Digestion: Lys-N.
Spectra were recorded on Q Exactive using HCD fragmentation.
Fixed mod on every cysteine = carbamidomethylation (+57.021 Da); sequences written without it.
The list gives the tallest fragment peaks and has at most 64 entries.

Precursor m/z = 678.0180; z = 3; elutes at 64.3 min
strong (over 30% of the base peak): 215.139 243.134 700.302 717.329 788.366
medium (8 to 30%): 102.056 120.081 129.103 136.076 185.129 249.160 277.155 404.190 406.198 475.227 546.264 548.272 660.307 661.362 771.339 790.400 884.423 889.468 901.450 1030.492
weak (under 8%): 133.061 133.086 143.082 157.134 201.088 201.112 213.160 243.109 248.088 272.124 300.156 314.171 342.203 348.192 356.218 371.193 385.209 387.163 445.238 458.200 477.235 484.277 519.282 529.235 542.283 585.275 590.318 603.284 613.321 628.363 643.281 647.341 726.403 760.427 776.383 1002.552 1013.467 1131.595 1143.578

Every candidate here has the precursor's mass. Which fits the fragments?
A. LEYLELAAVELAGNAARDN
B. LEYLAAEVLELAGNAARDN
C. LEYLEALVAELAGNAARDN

Which one? B, LEYLAAEVLELAGNAARDN.

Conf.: secure
Matched peaks: [(102.056, "imm E"), (133.061, "y1"), (136.076, "imm Y"), (143.082, "int. AA"), (157.134, "int. LA-CO"), (185.129, "int. LA"), (201.088, "int. AE"), (213.160, "int. VL"), (215.139, "a2"), (243.109, "int. AGN"), (243.134, "b2"), (248.088, "y2"), (249.160, "int. YL-CO"), (272.124, "int. AAE"), (277.155, "int. YL"), (300.156, "int. AEV"), (314.171, "int. ELA"), (342.203, "int. EVL"), (348.192, "int. YLA"), (356.218, "int. LEL"), (371.193, "int. AAEV"), (385.209, "int. LAAE"), (387.163, "y3-NH3"), (404.190, "y3"), (406.198, "b3"), (458.200, "y4-NH3"), (475.227, "y4"), (477.235, "int. EYLA"), (519.282, "b4"), (529.235, "y5-NH3"), (546.264, "y5"), (590.318, "b5"), (643.281, "y6-NH3"), (660.307, "y6"), (661.362, "b6"), (700.302, "y7-NH3"), (717.329, "y7"), (771.339, "y8-NH3"), (788.366, "y8"), (790.400, "b7"), (884.423, "y9-NH3"), (889.468, "b8"), (901.450, "y9"), (1002.552, "b9"), (1013.467, "y10-NH3"), (1030.492, "y10"), (1131.595, "b10"), (1143.578, "y11")]